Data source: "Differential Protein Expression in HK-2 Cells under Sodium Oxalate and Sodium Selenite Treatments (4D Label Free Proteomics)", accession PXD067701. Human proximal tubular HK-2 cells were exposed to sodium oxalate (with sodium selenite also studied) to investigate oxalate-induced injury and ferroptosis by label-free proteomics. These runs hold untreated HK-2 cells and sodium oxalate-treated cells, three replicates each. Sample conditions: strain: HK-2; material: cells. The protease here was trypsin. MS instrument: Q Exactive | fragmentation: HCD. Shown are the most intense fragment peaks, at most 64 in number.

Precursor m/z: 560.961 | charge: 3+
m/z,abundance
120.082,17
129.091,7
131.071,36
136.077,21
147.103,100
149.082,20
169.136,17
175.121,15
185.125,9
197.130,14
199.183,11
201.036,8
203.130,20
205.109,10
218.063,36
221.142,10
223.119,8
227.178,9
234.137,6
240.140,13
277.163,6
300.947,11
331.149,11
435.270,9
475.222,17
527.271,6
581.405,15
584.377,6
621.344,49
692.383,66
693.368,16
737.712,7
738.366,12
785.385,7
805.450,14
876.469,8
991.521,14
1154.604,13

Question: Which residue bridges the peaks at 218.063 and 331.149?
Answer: The difference is 113.086, which corresponds to leucine or isoleucine (L/I), residue mass 113.084.

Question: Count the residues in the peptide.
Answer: It has 15 residues.

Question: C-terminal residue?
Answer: That is arginine (R).

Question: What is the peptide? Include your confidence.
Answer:
- GC[Carbamidomethyl]LPVYDALAGEFIR, 99%

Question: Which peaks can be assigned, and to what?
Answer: y1 +R 175.121; y3 +FI 435.270; y5 +GE 621.344; y6 +A 692.383; y9 +DAL 991.521; y10 +Y 1154.604; b2 +GC[Carbamidomethyl] 218.063; b3 +L 331.149; b5 +PV 527.271; PV-CO internal 169.136; PV internal 197.130; PVYD internal 475.222; imm. F 120.082; imm. Y 136.077